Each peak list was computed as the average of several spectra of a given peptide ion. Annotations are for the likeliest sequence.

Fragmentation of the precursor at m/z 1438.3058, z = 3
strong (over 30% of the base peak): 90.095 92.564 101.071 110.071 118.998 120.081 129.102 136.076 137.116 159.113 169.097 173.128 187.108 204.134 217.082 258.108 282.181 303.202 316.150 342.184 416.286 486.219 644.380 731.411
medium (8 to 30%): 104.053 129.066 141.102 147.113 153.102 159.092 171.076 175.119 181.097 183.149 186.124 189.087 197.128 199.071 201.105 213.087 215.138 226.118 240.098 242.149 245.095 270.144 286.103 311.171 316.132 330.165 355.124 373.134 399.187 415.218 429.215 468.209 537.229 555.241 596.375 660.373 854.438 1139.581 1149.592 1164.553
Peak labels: 101.071 -> immonium Q, 104.053 -> immonium M, 120.081 -> immonium F, 129.102 -> y1-H2O, 136.076 -> immonium Y, 147.113 -> y1, 159.113 -> a2, 169.097 -> b2-H2O, 186.124 -> y2-H2O, 187.108 -> b2, 204.134 -> y2, 282.181 -> b3-H2O, 303.202 -> y3, 316.132 -> SPM internal, 316.150 -> SID internal, 330.165 -> IDT internal, 342.184 -> PMI internal, 415.218 -> b4, 416.286 -> y4, 429.215 -> SPMI internal, 644.380 -> y6, 731.411 -> y7, 1164.553 -> y11
Leading candidate: VSIDTSSLQYENDDLM(+15.99)RPDFN(+0.98)NDDYAIAC(+57.02)CVSPMIVGK
Match confidence: doubtful
Lower-ranked matches: VSIDTSSLQYENDDLM(+15.99)RPDFNN(+0.98)DDYAIAC(+57.02)CVSPMIVGK [doubtful]; VSIDTSSLQYEN(+0.98)DDLM(+15.99)RPDFNNDDYAIAC(+57.02)CVSPMIVGK [doubtful]

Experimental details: The sample material stems from Escherichia coli. Ions fragmented via HCD.